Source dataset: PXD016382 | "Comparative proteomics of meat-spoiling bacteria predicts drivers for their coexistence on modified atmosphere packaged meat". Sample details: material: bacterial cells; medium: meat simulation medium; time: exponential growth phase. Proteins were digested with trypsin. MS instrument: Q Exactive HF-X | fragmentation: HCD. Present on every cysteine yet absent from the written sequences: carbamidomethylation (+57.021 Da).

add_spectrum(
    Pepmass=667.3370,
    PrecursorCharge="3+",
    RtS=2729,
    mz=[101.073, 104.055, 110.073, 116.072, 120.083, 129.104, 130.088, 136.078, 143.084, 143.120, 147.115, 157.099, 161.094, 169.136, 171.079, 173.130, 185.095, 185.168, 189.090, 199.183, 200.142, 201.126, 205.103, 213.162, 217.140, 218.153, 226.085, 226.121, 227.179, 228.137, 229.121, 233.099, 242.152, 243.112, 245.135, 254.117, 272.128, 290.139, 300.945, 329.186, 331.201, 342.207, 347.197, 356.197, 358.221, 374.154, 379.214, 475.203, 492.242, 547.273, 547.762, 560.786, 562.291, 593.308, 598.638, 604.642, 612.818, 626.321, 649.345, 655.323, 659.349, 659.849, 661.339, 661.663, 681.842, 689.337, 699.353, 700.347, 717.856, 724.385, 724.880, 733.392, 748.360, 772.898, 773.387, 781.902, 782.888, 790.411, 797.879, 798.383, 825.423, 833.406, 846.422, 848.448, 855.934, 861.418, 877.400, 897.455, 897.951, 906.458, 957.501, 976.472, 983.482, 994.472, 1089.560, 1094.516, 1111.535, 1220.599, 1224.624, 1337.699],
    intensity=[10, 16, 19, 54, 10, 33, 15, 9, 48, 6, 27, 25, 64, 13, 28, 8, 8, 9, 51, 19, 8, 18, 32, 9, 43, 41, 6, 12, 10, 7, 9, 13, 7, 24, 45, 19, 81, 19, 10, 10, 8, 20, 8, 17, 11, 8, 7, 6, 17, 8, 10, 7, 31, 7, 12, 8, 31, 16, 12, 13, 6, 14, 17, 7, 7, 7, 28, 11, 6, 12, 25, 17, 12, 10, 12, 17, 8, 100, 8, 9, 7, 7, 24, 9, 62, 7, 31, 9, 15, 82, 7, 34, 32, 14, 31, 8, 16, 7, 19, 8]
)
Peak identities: y1 +K at 147.115, y2 +A at 218.153, y3 +E at 347.197, y5 +SQ at 562.291, y6 +H at 699.353, y7 +F at 846.422, y8 +H at 983.482, y8++ at 492.242, y9 +Q at 1111.535, y10 +L at 1224.624, y10++ at 612.818, y12++ +QL at 733.392, y13++ +N at 790.411, y14++ +M at 855.934, y15++ +T at 906.458, y15+++ at 604.642, b2 +ST at 189.090, b3 +T at 290.139, y1-H2O at 129.104, y1-NH3 at 130.088, y2-H2O at 200.142, y2-NH3 at 201.126, y3-H2O at 329.186, y9-NH3 at 1094.516, y9-H2O++ at 547.273, y9-NH3++ at 547.762, y12-H2O++ at 724.385, y12-NH3++ at 724.880, y13-NH3++ at 781.902, y15-H2O++ at 897.455, y15-NH3++ at 897.951, b2-H2O at 171.079, b3-H2O at 272.128, a2 at 161.094, parent-NH3+++ at 661.663, int LL-CO at 199.183, int TM-CO at 205.103, int LL at 227.179, int TM at 233.099, int QL at 242.152, int NQ at 243.112, int NQL at 356.197, int MNQ at 374.154, int LQH at 379.214, int TMNQ at 475.203, imm Q at 101.073, imm M at 104.055, imm H at 110.073, imm F at 120.083
Peptide call: STTMNQLLQHFHSQEAK - 0.99
Modified residues: none
Chemical formula: C85H134N26O28S
Calculated mass: 1998.9582 Da
Source protein: GTPase HflX (hflX, A0AAW9JKV7)
Residues: 208-224
Precursor neutral mass: 1998.989 Da
Residues whose order the peaks leave open: S1-T2, Q6-L7, S13-Q14
Probably mixed in: IMIVEDDETIR (2+, m/z 667.35): b2 at 245.135, b3 at 358.221, y6 at 748.360, y7 at 877.400, y8 at 976.472, y9 at 1089.560, y10 at 1220.599